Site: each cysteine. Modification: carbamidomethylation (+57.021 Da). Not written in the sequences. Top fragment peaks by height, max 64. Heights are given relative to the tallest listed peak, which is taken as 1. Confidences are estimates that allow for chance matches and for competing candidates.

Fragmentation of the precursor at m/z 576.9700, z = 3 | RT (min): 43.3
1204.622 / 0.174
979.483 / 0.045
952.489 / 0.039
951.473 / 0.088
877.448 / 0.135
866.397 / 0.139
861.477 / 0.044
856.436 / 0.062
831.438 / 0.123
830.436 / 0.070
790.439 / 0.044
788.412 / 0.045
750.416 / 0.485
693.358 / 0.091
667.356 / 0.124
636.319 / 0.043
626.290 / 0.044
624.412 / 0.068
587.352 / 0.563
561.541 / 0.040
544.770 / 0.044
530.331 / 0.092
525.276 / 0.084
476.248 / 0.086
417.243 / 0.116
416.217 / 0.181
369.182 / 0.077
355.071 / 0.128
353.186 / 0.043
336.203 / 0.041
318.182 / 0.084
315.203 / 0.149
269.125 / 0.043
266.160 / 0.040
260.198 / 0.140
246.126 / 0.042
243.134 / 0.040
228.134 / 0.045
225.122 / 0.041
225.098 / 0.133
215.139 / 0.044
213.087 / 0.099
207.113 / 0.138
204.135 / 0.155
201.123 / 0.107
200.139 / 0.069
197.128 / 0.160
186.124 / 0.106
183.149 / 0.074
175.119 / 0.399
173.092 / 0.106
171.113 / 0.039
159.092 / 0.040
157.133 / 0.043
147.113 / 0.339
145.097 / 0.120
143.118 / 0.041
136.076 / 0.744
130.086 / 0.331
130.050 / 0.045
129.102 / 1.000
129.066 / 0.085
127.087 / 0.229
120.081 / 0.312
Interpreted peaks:
Imm-Y: 136.076
a2+: 145.097
b2+: 173.092
y1+: 175.119
b7++: 369.182
y3+: 417.243
b5+: 525.276
y4+: 530.331
y5+: 587.352
y6+: 750.416
b8+: 866.397
b9+: 979.483
y10+: 1204.622
Top candidate: ATSHKPDEIYGIIER - very strong, 99%
Precursor error: +2.3 ppm
Share of listed intensity explained: 35%
Bonds covered: 9 of 14
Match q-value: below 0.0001
From protein: mRNA m(6)A methyltransferase (DPMN_070589, A0A9D3Z6G5)
Observed mass: 1727.888 Da
Order not shown by the fragments: A1-T2, S3-K5, P6-D7, I13-E14

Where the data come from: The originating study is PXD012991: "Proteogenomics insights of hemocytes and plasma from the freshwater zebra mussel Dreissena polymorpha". This one is from Dreissena polymorpha. The digestion used trypsin. Note that the instrument was Q Exactive.